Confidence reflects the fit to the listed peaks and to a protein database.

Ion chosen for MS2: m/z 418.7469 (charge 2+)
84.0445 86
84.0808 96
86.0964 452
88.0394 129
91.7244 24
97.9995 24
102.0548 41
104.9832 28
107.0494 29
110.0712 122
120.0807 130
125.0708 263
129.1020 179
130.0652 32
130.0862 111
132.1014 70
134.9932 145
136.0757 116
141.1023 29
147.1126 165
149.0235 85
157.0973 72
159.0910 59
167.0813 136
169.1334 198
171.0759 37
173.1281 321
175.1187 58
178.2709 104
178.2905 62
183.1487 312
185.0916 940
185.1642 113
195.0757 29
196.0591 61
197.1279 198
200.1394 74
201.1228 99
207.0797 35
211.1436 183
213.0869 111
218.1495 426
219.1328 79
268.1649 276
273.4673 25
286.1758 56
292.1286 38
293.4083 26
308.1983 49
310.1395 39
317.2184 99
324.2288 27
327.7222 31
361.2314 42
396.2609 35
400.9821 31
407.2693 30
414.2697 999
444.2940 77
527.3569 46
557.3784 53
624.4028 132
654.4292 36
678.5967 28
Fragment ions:
| m/z | ion |
|---|---|
| 147.1126 | y1 |
| 218.1495 | y2 |
| 317.2184 | y3 |
| 414.2697 | y4 |
| 527.3569 | y5 |
| 624.4028 | y6 |
| 361.2314 | y7(2+) |
| 213.0869 | b2 |
| 310.1395 | b3 |
| 129.1020 | y1-18 |
| 130.0862 | y1-17 |
| 200.1394 | y2-18 |
| 201.1228 | y2-17 |
| 396.2609 | y4-18 |
| 195.0757 | b2-18 |
| 292.1286 | b3-18 |
| 88.0394 | a1 |
| 185.0916 | a2 |
| 169.1334 | internal-PV-28 |
| 183.1487 | internal-PI-28 |
| 197.1279 | internal-PV |
| 211.1436 | internal-PI |
| 268.1649 | internal-PVA |
| 308.1983 | internal-PPI |
| 84.0808 | Imm-K-17 |
| 86.0964 | Imm-L/I |
ID: DPPIPVAK
Confidence: 0.99
PTMs: none
Elemental formula: C39H65N9O11
Monoisotopic mass: 835.4804 Da
Precursor error: -1.3 ppm
Share of listed intensity explained: 66%
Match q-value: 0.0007
Protein match: Protein disulfide-isomerase A4 (PDIA4, P13667)
Position in protein: 112-119
Taxon: Homo sapiens
Observed mass: 835.479 Da
Order not shown by the fragments: none

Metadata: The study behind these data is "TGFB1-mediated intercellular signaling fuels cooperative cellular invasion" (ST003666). organism=Homo sapiens. Experimental condition: material: conditioned medium; strain: follower subpopulation. Cleavage enzyme: trypsin. The mass spectrometer used was Thermo Orbitrap Fusion Lumos Tribrid, with HCD as the fragmentation method.